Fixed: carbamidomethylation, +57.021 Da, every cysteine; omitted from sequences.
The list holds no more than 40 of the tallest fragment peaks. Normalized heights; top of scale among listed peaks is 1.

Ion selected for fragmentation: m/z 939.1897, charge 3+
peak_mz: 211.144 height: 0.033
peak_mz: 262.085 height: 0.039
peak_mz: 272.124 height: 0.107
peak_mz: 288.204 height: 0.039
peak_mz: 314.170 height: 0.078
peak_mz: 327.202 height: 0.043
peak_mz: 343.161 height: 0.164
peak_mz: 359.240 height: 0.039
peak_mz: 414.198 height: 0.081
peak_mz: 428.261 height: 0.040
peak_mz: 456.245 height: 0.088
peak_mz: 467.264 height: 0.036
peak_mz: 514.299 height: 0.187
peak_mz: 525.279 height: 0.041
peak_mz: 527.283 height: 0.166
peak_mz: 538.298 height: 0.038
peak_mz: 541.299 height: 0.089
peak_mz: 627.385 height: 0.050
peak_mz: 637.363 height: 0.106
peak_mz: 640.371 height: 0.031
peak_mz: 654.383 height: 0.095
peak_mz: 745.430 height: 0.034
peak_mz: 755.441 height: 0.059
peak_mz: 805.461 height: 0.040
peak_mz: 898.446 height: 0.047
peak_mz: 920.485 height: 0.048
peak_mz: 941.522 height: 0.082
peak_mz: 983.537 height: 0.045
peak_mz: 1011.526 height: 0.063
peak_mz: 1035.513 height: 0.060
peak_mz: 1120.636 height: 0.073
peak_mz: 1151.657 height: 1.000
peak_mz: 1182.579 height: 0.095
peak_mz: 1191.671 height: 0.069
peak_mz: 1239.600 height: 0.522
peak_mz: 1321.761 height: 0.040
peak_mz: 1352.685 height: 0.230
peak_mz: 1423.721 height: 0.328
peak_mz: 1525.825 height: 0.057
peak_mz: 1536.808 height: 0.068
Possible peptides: {"IAEINLPAAQVAVGM(ox)GIPLWQIPEIR": "low, 50%", "IAEINLPAAQVAVGM(ox)GIPLWQIPELR": "low, 50%"}
I/L variants: identical fragment masses.
Explained peaks (first sequence): 211.144 = int LP | 262.085 = int GM(ox)G | 288.204 = y2 | 314.170 = b3 | 327.202 = int VAVG | 467.264 = int PAAQV | 514.299 = y4 | 525.279 = int PLWQ | 538.298 = int PAAQVA | 541.299 = b5 | 627.385 = y5 | 637.363 = b6-NH3 | 654.383 = b6 | 755.441 = y6 | 941.522 = y7 | 1120.636 = b11 | 1151.657 = y9 | 1191.671 = b12 | 1321.761 = y11 | 1525.825 = y13

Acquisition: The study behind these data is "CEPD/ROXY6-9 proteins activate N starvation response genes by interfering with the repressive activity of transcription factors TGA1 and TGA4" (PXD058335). Sample organism: Arabidopsis thaliana. Sample details: strain: Col-0; material: root; treatment: biotin 150 µM, 1 h; extract: streptavidin pull-down of biotinylated proteins. Peptides were generated by digestion with trypsin. Tandem mass spectra were obtained on Q Exactive HF. These are deconvoluted peaks, so an ion of higher charge, the precursor included, can appear at its 1+ m/z.